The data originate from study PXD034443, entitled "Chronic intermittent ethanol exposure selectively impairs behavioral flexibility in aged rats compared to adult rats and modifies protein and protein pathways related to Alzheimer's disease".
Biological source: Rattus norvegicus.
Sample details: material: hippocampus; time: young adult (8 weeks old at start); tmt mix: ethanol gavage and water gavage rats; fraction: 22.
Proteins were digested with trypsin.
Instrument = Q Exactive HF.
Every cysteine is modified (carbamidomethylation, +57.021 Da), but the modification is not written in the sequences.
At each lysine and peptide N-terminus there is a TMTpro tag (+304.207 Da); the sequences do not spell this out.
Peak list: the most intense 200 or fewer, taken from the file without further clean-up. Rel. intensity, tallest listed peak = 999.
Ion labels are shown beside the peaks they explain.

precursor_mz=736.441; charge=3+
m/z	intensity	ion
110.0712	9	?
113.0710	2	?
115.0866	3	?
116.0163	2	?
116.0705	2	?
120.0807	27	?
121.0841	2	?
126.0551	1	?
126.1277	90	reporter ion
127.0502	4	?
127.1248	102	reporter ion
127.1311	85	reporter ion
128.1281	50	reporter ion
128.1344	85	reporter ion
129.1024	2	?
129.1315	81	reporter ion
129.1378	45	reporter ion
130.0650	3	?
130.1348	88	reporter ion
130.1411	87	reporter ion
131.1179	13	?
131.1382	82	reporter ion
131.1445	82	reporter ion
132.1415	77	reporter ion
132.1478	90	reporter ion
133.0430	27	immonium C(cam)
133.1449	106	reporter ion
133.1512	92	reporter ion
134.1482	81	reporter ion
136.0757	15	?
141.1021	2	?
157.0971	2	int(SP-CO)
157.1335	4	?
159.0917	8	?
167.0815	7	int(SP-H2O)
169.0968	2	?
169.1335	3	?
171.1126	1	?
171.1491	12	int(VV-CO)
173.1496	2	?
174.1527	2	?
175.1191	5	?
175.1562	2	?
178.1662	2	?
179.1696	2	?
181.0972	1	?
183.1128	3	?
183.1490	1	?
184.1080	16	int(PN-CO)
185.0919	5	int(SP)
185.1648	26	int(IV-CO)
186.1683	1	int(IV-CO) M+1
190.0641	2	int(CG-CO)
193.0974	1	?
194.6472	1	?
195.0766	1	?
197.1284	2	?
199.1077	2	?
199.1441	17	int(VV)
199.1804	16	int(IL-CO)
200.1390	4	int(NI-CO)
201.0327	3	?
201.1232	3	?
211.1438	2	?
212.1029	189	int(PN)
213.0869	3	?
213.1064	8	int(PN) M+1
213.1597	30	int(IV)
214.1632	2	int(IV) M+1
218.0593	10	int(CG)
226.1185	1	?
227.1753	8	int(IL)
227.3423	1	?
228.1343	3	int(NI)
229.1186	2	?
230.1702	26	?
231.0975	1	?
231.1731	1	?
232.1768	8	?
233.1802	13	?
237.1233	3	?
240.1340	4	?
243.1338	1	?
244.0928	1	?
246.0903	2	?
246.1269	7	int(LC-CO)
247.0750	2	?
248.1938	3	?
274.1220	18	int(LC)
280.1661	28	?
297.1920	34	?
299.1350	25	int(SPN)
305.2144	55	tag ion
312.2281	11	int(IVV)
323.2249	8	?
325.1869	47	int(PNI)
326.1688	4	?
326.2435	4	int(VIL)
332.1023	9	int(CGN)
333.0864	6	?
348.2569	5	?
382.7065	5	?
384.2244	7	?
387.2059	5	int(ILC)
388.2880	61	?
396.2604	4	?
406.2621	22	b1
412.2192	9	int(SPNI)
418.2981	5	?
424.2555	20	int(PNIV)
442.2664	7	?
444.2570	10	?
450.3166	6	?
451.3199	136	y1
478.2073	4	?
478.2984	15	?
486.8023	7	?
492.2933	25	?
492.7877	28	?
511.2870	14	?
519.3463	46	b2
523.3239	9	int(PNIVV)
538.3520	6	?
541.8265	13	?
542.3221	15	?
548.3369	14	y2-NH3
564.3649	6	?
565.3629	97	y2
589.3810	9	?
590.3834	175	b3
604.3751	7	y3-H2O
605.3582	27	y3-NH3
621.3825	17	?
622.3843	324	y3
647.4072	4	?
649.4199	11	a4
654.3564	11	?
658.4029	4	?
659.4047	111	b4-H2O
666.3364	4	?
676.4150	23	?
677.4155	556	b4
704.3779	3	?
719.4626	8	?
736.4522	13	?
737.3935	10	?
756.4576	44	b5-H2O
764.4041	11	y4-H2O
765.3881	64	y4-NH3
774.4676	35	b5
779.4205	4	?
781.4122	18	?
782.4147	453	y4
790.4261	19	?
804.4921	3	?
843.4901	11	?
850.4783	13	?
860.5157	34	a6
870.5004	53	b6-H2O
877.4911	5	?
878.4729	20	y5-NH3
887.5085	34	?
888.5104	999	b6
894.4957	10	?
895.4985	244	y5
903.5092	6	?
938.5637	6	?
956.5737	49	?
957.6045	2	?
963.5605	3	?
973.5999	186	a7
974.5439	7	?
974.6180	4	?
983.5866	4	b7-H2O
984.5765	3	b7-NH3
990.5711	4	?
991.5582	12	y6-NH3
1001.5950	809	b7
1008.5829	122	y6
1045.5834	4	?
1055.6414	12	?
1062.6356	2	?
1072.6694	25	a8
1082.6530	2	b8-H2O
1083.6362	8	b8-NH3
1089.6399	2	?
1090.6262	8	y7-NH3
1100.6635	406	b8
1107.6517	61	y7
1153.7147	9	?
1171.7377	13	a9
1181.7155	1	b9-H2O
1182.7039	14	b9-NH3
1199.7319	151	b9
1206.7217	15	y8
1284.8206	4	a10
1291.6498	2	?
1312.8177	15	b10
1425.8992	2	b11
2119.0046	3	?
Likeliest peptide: TLASPNIVVILCGNK
Confidence: very strong
Other candidates: none
Molecular formula: C86[13C]14H173N21[15N]4O27S; Calculated mass: 2206.3005 Da; Explained intensity: 89%; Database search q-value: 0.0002; Source protein: Ras-related protein Rab-4B (Rab4b, P51146); Observed mass: 2206.301 Da